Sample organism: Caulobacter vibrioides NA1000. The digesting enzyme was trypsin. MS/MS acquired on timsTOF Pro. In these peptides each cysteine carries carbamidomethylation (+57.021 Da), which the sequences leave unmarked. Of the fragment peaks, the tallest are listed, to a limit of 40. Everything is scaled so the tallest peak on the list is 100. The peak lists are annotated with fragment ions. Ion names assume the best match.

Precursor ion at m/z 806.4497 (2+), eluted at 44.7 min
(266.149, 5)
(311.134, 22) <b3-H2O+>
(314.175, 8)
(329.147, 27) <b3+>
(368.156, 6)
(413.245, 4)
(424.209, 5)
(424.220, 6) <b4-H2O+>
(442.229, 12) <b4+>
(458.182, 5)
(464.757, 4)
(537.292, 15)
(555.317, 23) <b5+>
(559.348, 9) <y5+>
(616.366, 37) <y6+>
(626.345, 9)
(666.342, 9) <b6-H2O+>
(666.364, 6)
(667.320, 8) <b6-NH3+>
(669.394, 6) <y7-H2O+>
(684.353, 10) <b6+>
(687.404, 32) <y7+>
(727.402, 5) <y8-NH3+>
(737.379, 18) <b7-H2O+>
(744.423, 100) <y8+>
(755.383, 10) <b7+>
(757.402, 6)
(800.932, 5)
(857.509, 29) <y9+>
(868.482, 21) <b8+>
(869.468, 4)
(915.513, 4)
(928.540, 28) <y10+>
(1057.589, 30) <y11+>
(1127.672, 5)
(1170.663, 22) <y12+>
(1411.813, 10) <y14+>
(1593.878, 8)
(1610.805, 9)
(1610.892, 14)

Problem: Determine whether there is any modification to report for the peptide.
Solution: No, none to report.

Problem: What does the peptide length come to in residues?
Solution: 16 residues in total.

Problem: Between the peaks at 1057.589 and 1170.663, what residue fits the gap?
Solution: The match is leucine or isoleucine (L/I): gap 113.074, residue mass 113.084.

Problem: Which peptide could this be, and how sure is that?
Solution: EAQILEALGAGPTTIK
Confidence in the match: very high

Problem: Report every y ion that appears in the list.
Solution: y5, y6, y7, y8, y9, y10, y11, y12 and y14.

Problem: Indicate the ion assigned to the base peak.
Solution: m/z 744.423 is labelled y8+, which refers to the last 8 residues (GAGPTTIK), charge 1+.

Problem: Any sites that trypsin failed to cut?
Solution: The peptide contains none.